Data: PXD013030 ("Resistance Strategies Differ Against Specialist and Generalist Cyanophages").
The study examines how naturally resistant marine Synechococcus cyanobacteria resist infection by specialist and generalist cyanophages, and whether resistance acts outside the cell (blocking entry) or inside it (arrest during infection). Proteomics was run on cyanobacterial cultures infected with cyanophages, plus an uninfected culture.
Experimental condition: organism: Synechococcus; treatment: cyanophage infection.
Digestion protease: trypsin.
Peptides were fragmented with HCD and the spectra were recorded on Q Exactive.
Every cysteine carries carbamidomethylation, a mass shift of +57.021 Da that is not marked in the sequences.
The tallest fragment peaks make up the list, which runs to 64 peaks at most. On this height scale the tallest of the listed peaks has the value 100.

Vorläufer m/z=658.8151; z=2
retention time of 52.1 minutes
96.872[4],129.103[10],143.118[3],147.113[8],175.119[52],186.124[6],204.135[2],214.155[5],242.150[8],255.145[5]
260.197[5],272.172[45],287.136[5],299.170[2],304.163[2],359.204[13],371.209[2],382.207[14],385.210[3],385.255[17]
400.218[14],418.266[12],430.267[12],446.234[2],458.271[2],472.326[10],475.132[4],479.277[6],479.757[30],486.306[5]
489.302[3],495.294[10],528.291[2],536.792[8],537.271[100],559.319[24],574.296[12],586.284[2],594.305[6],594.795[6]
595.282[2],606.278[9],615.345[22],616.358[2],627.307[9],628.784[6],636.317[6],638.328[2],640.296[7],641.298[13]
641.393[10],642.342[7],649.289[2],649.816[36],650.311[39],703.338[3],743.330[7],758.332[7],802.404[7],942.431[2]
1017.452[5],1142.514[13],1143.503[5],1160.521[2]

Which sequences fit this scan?
AGDDRVEQAAER
Probability correct: 0.99

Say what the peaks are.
[(537.271, "y9++"), (175.119, "y1"), (650.311, "p-NH3++"), (649.816, "p-H2O++"), (479.757, "y8++"), (1142.514, "b11"), (574.296, "y5"), (743.330, "b7"), (802.404, "y7"), (594.795, "y10++"), (287.136, "y2-NH3"), (703.338, "y6"), (942.431, "b9"), (446.234, "y4"), (304.163, "y2")]

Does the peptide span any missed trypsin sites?
No cut occurred after R5, so the count is 1.

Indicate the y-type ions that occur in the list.
y1, y2, y4, y5, y6, y7, y8, y9 and y10.

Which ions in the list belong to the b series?
b7, b9 and b11.